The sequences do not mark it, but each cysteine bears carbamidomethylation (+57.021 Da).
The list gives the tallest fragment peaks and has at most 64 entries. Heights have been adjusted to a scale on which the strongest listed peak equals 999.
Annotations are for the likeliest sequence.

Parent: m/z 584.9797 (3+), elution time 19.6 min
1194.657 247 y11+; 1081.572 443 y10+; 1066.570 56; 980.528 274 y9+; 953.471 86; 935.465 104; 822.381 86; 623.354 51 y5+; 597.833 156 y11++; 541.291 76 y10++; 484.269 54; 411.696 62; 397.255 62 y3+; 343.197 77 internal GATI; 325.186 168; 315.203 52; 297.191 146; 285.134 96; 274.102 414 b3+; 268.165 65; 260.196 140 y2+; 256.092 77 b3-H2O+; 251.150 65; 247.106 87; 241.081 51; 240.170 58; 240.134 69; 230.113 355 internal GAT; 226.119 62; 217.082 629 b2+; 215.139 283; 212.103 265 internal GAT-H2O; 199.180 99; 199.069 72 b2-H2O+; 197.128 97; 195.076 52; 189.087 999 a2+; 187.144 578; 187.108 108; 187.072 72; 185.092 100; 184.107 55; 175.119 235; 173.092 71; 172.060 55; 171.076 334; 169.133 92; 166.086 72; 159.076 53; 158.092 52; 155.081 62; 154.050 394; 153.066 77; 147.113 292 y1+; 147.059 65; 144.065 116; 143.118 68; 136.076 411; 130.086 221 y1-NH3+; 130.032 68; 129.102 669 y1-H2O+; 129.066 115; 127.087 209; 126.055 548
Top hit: SEGATILTGGSRPEHLK (99%)
Modifications: none | Monoisotopic mass: 1751.9166 Da | Precursor mass error: +0.4 ppm | Share of listed intensity explained: 48% | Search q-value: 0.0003 | Residues the ladder does not order: S1-E2, A4-I6, G9-R12, P13-E14

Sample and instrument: Digest: trypsin. Fragmentation was done with HCD.